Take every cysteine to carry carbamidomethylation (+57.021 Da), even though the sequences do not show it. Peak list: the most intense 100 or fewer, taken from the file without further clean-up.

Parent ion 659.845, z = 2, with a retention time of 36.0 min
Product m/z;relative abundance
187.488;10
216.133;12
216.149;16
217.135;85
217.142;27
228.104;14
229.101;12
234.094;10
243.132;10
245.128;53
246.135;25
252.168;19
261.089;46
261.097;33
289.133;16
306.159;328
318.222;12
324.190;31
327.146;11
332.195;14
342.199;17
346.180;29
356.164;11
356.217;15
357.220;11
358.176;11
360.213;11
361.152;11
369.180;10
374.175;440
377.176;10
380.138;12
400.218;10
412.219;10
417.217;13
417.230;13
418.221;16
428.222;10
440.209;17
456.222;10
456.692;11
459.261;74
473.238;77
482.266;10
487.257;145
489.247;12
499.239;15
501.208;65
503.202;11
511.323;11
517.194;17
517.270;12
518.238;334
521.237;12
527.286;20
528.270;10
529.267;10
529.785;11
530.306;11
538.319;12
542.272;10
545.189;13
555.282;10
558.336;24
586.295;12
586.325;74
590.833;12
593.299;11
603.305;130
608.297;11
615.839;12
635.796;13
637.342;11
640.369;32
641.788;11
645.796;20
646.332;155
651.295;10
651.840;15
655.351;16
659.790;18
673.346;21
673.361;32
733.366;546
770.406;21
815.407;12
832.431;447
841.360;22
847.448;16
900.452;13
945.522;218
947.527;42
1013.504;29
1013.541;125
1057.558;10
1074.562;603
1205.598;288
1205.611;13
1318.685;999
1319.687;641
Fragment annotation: y2 306.159; y4 518.238; y5 646.332; y6 733.366; y7 832.431; y8 945.522; y9 1074.562; y10 1205.598; y10++ 603.305; b2 245.128; b3 374.175; b4 487.257; b5 586.325; b6 673.361; b9 1013.541; y2-NH3 289.133; y4-NH3 501.208; y6-H2O++ 358.176; y7-NH3 815.407; b3-H2O 356.164; b6-H2O 655.351; a2 217.135; a3 346.180; a4 459.261; parent 1318.685; int. SK 216.133; int. EI 243.132; int. ME 261.089; int. EIV-H2O 324.190; int. EIV 342.199; int. MEIV 473.238; parent M+1 1319.687
Match: LMEIVSKPDMR
Reliability: 0.99
Mods: none; Elemental formula: C56H99N15O17S2; Theoretical neutral mass: 1317.6785 Da; Share of listed intensity explained: 86%; Bond coverage: 8 of 10; From protein: Aspartyl/glutamyl-tRNA(Asn/Gln) amidotransferase subunit B (gatB, Q9A5L1); Organism: Caulobacter vibrioides; Observed mass: 1317.675 Da; Peptide ends: one end was not made by the enzyme; Order not fixed by the main ion series: P8-D9, M10-R11

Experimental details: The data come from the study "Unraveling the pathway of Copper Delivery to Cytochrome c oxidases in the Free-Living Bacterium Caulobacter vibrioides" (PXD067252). The sample originates from Caulobacter vibrioides NA1000. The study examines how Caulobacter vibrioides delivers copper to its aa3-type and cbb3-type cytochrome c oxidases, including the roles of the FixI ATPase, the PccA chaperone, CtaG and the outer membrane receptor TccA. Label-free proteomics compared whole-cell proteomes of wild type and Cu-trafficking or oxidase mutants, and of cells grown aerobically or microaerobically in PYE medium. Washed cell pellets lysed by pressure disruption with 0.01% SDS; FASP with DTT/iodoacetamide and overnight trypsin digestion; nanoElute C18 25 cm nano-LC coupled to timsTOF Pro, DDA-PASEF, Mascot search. Sample conditions: strain: NA1000; material: whole cells. Protease for the digest: trypsin. Data acquired on timsTOF Pro.